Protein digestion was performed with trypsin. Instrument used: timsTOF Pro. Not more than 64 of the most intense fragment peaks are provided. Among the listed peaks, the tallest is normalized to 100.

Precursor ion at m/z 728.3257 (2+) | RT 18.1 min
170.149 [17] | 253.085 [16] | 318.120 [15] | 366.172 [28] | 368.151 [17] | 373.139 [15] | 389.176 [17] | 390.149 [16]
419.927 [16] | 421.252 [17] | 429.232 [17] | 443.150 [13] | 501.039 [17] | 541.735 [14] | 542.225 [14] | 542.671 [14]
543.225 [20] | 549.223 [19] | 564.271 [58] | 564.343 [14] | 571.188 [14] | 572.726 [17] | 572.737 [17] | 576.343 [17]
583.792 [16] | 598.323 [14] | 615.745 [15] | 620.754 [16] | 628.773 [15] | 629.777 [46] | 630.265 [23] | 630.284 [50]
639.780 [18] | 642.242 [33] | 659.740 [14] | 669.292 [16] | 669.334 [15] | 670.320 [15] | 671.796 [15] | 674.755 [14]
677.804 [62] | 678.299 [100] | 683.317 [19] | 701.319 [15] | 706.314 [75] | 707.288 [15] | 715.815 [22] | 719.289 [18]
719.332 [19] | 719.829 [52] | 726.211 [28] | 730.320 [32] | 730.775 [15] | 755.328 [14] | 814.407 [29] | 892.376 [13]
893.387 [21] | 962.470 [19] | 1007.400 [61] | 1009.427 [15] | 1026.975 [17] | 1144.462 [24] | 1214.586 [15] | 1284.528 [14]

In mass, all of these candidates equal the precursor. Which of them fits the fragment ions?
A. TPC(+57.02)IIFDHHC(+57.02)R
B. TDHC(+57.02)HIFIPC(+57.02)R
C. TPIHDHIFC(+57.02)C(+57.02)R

C
In terms of matched b and y ions, the counts are 1 for A, 1 for B and 9 for C.

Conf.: 99%
Peaks accounted for: {"y4": 642.24, "y5": 755.33, "y6": 892.38, "y7": 1007.40, "y8": 1144.46, "y8++": 572.74, "y10++": 677.80, "b5": 564.27, "b6": 701.32, "b7": 814.41, "y2-NH3": 318.12, "y9-NH3++": 620.75, "y10-NH3++": 669.29, "b6-H2O": 683.32, "precursor-H2O++": 719.33, "IHD internal": 366.17, "HDH internal": 390.15, "y10++ 13C": 678.30}